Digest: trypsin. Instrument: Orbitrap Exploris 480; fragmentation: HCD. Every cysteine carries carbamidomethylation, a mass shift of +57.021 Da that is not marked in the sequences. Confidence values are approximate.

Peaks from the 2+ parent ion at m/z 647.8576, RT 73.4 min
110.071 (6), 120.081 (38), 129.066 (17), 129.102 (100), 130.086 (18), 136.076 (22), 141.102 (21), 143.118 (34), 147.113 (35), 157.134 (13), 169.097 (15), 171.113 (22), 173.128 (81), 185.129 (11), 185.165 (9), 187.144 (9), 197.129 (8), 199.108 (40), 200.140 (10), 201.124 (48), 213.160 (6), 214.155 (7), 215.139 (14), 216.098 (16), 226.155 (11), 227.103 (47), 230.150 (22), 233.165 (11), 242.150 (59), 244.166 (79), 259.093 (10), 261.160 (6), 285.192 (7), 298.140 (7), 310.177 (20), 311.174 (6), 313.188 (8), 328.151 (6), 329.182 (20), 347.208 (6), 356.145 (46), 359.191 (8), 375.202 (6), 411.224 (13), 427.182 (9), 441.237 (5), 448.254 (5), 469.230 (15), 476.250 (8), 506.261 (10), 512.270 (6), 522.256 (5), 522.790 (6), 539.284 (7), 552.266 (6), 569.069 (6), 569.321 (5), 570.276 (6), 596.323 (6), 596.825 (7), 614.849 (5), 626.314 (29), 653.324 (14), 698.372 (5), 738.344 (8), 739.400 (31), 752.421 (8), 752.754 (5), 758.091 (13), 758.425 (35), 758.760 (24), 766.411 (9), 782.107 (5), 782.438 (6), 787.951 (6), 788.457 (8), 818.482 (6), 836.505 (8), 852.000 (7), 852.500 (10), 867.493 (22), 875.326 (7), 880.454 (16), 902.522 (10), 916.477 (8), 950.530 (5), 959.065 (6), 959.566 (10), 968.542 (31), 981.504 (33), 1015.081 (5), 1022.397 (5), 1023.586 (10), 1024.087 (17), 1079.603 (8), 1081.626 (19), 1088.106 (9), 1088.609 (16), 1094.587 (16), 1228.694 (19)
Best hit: SLITNLFFDPK
Probability correct: 99%
Elemental formula: C62H95N13O17; Precursor error: +2.9 ppm; Explained intensity: 35%; Precursor neutral mass: 1293.701 Da
Labelled peaks: {"y1-H2O": 129.10, "a2": 173.13, "y2": 244.17, "b2": 201.12, "immonium F": 120.08, "y1": 147.11, "y8": 981.50, "int. ITN": 329.18, "y1-NH3": 130.09, "y9": 1094.59, "y7": 880.45, "y5": 653.32, "y2-H2O": 226.16, "y4": 506.26, "y6": 766.41, "int. TNLF": 476.25, "y3": 359.19, "y9-NH3^2": 539.28, "b5-NH3": 512.27, "int. NLF": 375.20, "int. ITN-H2O": 311.17}